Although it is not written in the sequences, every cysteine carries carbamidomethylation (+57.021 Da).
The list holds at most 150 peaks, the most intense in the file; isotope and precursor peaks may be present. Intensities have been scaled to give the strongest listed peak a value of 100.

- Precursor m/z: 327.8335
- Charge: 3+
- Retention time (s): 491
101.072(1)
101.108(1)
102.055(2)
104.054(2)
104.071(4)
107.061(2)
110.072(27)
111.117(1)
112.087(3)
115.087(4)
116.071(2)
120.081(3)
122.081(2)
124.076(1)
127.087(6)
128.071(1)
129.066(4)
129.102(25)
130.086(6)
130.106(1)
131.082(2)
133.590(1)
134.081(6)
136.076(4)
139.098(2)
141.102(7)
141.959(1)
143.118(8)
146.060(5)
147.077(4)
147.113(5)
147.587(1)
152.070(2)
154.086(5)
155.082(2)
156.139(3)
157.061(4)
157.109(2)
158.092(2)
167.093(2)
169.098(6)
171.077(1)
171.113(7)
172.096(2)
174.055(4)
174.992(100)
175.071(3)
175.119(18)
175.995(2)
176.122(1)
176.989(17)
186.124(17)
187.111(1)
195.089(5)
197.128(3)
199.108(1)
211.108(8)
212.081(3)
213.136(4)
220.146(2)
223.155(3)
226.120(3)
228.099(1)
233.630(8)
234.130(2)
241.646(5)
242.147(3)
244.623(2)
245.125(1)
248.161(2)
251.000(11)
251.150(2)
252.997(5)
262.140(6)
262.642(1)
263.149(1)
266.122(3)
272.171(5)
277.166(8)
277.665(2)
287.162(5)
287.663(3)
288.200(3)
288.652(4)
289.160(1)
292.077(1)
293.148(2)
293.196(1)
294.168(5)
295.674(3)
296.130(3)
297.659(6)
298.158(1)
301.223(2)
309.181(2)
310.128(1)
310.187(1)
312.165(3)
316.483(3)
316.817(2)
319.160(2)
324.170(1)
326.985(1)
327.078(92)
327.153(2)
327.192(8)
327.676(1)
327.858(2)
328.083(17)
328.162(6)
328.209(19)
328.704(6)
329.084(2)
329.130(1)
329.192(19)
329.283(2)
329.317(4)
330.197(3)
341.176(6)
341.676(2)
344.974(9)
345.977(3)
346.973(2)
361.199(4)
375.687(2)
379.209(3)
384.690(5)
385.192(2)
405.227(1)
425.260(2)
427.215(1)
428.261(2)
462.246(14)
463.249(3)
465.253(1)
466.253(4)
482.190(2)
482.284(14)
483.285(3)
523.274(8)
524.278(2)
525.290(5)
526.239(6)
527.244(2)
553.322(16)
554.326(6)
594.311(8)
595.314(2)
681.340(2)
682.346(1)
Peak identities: 175.119 = y1 +R | 272.171 = y2 +P | 466.253 = y4 +HG | 233.630 = y4 2+ | 523.274 = y5 +G | 262.140 = y5 2+ | 594.311 = y6 +A | 297.659 = y6 2+ | 681.340 = y7 +S | 341.176 = y7 2+ | 384.690 = y8 2+ +S | 157.109 = y1-H2O | 158.092 = y1-NH3 | 312.165 = y3-NH3 | 375.687 = y8-H2O 2+ | 186.124 = a2 | 110.072 = imm H | 112.087 = imm R-NH3 | 176.122 = y1 M+1 | 234.130 = y4 2+ M+1 | 262.642 = y5 2+ M+1 | 298.158 = y6 2+ M+1 | 341.676 = y7 2+ M+1 | 385.192 = y8 2+ M+1 | 524.278 = y5 M+1 | 595.314 = y6 M+1 | 682.346 = y7 M+1
Peptide: NVSSAGHGPR
Match probability: 99%
Modifications: none | Calculated monoisotopic mass: 980.4788 Da | Intensity explained: 18% | Species: Homo sapiens | Order not shown by the fragments: N1-V2, H7-G8

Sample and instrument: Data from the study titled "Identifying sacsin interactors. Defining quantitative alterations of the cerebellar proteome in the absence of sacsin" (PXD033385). Species listed for the study: Homo sapiens and Mus musculus. Sample conditions: strain: SH-SY5Y; material: SH-SY5Y cells differentiated into neurons; genotype: SACS knockout; treatment: anti-sacsin immunoprecipitation; extract: sacsin immunoprecipitation eluate; method: Q Exactive HF. Cleavage enzyme: trypsin. Precursor fragmentation: HCD.